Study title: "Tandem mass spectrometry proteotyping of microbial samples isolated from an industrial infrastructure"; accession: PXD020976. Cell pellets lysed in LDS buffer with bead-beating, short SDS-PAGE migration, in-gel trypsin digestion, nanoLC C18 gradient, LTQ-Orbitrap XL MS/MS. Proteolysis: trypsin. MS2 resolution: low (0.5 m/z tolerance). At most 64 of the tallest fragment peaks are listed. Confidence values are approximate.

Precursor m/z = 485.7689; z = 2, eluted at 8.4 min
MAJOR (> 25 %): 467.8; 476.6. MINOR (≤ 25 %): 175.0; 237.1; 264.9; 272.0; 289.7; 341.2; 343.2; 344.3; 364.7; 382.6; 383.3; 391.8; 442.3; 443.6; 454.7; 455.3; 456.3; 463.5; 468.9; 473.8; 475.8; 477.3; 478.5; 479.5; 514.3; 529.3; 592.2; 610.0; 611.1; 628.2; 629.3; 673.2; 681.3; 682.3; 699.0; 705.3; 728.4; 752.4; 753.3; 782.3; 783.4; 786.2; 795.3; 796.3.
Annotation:
341.2,y7++
343.2,y3
382.6,y8-H2O++
391.8,y8++
476.6,prec-H2O++
610.0,b7-H2O
611.1,b7-H2O 13C
628.2,b7
629.3,b7 13C
681.3,y7
682.3,y7 13C
782.3,y8
783.4,y8 13C
Possible peptides: {"STTPAAVAPR": "99%"}
Modified residues: none
Calculated mass: 969.5243 Da
Backbone bonds with an ion: 3 of 9
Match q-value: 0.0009
Precursor neutral mass: 969.523 Da
Stretches of unproven order: S1-T2, P4-V7, A8-R10